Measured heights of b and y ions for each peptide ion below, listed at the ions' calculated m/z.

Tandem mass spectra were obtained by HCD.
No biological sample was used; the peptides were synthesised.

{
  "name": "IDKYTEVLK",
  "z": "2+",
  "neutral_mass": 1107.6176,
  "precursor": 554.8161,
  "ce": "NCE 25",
  "peaks": [[147.113, 21, "y_1"], [229.118, 19, "b_2"], [260.197, 11, "y_2"], [357.213, 7, "b_3"], [359.265, 8, "y_3"], [440.761, 100, "y_7^2"], [488.308, 4, "y_4"], [498.274, 77, "y_8^2"], [520.277, 10, "b_4"], [589.356, 28, "y_5"], [621.324, 3, "b_5"], [750.367, 7, "b_6"], [752.419, 73, "y_6"], [849.435, 16, "b_7"], [880.514, 34, "y_7"], [962.519, 15, "b_8"], [995.541, 35, "y_8"]]
}

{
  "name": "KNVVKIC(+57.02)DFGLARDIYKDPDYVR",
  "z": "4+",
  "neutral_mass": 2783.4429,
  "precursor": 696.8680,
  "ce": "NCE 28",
  "peaks": [[175.119, 27, "y_1"], [325.169, 35, "y_5^2"], [342.214, 10, "b_3"], [382.682, 8, "y_6^2"], [437.251, 20, "y_3"], [441.282, 7, "b_4"], [446.730, 5, "y_7^2"], [479.263, 10, "b_8^2"], [569.377, 5, "b_5"], [584.803, 6, "y_9^2"], [609.984, 16, "y_15^3"], [649.330, 100, "y_5"], [674.372, 22, "b_17^3"], [712.714, 69, "b_18^3"], [739.365, 16, "y_18^3"], [764.357, 23, "y_6"], [782.063, 20, "y_19^3"], [783.407, 11, "b_20^3"], [808.932, 11, "b_14^2"], [815.086, 18, "y_20^3"], [840.939, 20, "y_14^2"], [848.109, 21, "y_21^3"], [886.123, 47, "y_22^3"], [914.473, 19, "y_15^2"], [947.006, 16, "b_16^2"], [971.987, 8, "y_16^2"], [1052.002, 15, "y_17^2"], [1068.567, 7, "b_18^2"], [1108.544, 10, "y_18^2"]]
}

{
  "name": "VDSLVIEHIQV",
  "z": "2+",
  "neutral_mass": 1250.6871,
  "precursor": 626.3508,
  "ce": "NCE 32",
  "peaks": [[118.086, 10, "y_1"], [215.103, 100, "b_2"], [246.145, 12, "y_2"], [302.135, 77, "b_3"], [359.229, 7, "y_3"], [415.219, 36, "b_4"], [496.288, 59, "y_4"], [514.287, 6, "b_5"], [625.330, 30, "y_5"], [738.414, 72, "y_6"], [837.483, 78, "y_7"], [893.473, 10, "b_8"], [950.567, 10, "y_8"], [1006.557, 8, "b_9"], [1037.599, 33, "y_9"], [1134.615, 6, "b_10"], [1152.626, 25, "y_10"]]
}

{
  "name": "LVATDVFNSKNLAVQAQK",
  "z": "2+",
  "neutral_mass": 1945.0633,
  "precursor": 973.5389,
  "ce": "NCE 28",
  "peaks": [[147.113, 11, "y_1"], [213.160, 21, "b_2"], [284.197, 24, "b_3"], [346.208, 66, "y_3"], [474.267, 70, "y_4"], [500.271, 41, "b_5"], [573.336, 49, "y_5"], [599.340, 23, "b_6"], [644.373, 22, "y_6"], [723.907, 16, "y_13^2"], [831.944, 47, "y_15^2"], [860.451, 14, "b_8"], [867.463, 100, "y_16^2"], [916.997, 17, "y_17^2"], [947.483, 18, "b_9"], [1086.627, 37, "y_10"], [1200.670, 53, "y_11"], [1347.738, 49, "y_12"], [1472.811, 14, "b_14"]]
}

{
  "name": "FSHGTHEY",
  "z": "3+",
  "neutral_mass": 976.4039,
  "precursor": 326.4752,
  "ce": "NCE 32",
  "peaks": [[182.081, 100, "y_1"], [186.587, 6, "b_3^2"], [372.159, 45, "y_6^2"], [415.675, 24, "y_7^2"], [448.183, 40, "y_3"], [606.252, 51, "y_5"]]
}

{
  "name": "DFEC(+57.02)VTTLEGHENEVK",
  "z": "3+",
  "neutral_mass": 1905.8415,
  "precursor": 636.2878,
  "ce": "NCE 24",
  "peaks": [[147.113, 5, "y_1"], [246.181, 7, "y_2"], [263.103, 44, "b_2"], [392.145, 15, "b_3"], [406.698, 3, "y_7^2"], [471.220, 2, "y_8^2"], [489.267, 3, "y_4"], [527.762, 5, "y_9^2"], [552.176, 5, "b_4"], [578.286, 13, "y_10^2"], [618.309, 4, "y_5"], [628.810, 64, "y_11^2"], [651.244, 2, "b_5"], [678.344, 40, "y_12^2"], [755.368, 3, "y_6"], [758.359, 83, "y_13^2"], [812.390, 9, "y_7"], [822.880, 100, "y_14^2"], [941.432, 8, "y_8"], [1054.516, 3, "y_9"], [1155.564, 3, "y_10"], [1256.612, 6, "y_11"]]
}